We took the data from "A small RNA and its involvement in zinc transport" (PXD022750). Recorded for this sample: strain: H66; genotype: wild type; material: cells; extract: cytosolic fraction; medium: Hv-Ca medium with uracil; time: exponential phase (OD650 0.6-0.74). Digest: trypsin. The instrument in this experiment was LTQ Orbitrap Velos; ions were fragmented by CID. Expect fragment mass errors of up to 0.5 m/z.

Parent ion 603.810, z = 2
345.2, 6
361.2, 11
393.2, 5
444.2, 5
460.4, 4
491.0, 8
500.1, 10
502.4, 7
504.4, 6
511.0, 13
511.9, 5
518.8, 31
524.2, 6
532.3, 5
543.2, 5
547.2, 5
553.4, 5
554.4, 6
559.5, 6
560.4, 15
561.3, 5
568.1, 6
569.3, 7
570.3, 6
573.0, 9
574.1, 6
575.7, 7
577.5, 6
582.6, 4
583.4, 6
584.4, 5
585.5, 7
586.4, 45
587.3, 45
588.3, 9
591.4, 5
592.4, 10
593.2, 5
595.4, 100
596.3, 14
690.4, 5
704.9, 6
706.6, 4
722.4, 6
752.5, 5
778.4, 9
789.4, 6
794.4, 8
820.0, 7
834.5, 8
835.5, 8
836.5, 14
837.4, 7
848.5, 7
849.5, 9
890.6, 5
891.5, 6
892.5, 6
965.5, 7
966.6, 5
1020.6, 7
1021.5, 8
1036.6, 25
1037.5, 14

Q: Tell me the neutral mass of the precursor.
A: 1205.605 Da; that is (m/z − 1.00728) times 2.

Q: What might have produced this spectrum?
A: SVGEGDAFVAVR
Confidence: 98%

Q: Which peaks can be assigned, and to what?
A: y4 444.2; y10^2 511.0; y11^2 560.4; y5 591.4; y8 834.5; y10 1020.6